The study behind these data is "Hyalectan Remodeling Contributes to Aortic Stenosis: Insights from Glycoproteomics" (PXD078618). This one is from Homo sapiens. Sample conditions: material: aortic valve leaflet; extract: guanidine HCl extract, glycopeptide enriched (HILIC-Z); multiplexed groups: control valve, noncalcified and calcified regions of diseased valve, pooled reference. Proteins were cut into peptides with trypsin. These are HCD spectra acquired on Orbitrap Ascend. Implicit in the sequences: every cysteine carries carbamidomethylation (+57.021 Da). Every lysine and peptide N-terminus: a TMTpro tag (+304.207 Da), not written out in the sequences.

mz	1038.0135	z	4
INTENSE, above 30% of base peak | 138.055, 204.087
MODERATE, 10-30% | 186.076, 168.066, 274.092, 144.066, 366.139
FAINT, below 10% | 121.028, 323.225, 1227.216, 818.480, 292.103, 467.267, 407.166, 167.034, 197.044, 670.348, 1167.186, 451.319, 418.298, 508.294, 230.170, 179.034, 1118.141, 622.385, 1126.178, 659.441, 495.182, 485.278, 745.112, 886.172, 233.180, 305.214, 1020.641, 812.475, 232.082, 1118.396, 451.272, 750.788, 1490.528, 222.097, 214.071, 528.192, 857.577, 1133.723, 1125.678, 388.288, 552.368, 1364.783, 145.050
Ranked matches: {"LLQVVYLHSNNITK with an N-glycan of about 1899 Da, composition not settled": 0.90}
Measured neutral mass: 4148.025 Da
Explained peaks:
  138.055 HexNAc fragment
  204.087 HexNAc
  186.076 HexNAc-H2O
  168.066 HexNAc-2H2O
  144.066 HexNAc fragment
  366.139 HexHexNAc
  1227.216 Y1 2+
  818.480 Y1 3+
  451.319 y1
  418.298 b1
  1126.178 Y0 2+ M+1
  659.441 b3
  886.172 Y2 3+
  305.214 whole tag
  1020.641 b6
  750.788 Y0 3+
  528.192 Hex2HexNAc
  857.577 b5
  1133.723 b7
  1125.678 Y0 2+
  552.368 y2